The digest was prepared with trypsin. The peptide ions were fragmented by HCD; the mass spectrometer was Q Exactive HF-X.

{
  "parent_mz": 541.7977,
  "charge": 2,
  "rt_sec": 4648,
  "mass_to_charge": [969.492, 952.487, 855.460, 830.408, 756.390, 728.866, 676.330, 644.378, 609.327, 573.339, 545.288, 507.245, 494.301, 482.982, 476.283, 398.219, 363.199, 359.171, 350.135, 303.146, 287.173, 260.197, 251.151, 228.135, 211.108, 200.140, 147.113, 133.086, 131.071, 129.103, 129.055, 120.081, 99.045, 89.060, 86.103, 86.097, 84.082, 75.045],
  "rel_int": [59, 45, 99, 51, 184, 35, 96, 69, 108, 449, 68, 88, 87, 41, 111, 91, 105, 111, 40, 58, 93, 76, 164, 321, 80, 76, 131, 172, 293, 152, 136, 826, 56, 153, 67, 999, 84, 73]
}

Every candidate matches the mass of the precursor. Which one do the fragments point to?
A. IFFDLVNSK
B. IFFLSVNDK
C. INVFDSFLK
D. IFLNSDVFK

Chosen: C (INVFDSFLK). Series b and y, matched ions: 2 for A, 2 for B, 9 for C and 2 for D.

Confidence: near certain, 99%
Explained peaks:
84.08	immonium K-NH3
86.10	immonium L/I
120.08	immonium F
129.10	y(1)-H2O
147.11	y(1)
200.14	a(2)
211.11	b(2)-NH3
228.14	b(2)
260.20	y(2)
350.14	int(FDS)
476.28	y(4)-H2O
494.30	y(4)
609.33	y(5)
676.33	b(6)
756.39	y(6)
855.46	y(7)
952.49	y(8)-NH3
969.49	y(8)